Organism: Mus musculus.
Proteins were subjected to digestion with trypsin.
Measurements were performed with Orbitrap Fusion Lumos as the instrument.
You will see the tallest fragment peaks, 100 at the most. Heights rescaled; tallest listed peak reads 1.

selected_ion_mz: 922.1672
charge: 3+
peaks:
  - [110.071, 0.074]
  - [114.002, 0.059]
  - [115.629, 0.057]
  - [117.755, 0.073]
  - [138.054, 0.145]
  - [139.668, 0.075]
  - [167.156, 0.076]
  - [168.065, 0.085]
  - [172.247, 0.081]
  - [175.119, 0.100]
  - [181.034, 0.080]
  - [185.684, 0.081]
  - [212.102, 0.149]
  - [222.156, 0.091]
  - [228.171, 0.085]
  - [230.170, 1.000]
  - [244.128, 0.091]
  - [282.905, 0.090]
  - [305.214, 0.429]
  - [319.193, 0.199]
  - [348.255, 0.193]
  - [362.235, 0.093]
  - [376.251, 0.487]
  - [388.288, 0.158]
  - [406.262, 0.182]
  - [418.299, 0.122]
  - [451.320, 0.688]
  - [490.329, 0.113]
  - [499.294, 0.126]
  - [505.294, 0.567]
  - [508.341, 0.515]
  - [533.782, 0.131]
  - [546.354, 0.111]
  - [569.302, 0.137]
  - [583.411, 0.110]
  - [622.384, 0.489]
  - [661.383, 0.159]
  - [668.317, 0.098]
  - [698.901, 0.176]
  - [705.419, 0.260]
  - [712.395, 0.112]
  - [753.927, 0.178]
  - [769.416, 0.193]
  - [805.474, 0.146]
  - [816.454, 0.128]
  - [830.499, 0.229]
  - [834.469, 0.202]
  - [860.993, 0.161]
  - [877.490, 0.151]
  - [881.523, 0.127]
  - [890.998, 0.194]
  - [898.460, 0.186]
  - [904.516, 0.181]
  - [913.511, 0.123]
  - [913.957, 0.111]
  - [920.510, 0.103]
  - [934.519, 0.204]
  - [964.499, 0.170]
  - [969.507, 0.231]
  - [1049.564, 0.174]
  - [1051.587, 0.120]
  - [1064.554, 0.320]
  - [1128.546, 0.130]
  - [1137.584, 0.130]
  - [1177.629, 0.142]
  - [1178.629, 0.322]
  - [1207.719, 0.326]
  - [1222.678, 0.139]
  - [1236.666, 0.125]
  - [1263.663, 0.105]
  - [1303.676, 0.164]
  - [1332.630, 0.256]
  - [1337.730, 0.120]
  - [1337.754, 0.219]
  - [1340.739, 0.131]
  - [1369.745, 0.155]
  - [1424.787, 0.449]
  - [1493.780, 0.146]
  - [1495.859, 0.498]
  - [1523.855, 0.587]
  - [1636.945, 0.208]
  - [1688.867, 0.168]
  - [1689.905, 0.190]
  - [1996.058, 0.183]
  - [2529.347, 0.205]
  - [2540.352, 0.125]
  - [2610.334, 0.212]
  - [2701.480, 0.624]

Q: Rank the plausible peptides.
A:
1. [TMTpro]-AEVGK[TMTpro]DESVITEEM[Oxidation]NGK[TMTpro] | 99%

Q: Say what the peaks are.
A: y1 +K[TMTpro] 451.320, y2 +G 508.341, y3 +N 622.384, y4 +M[Oxidation] 769.416, y5 +E 898.460, y7 +TE 1128.546, b1 +[TMTpro]-A 376.251, b2 +E 505.294, b4 +VG 661.383, b7 +K[TMTpro]DE 1337.754, b8 +S 1424.787, b9 +V 1523.855, b10 +I 1636.945, b13 +TEE 1996.058, y2-H2O 490.329, y4-CH4SO 705.419, y5-CH4SO 834.469, y7-CH4SO 1064.554, a1 348.255, a9 1495.859, tag ion 305.214

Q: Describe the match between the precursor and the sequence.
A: Using the theoretical m/z of 922.1667, one obtains an error of +0.6 ppm.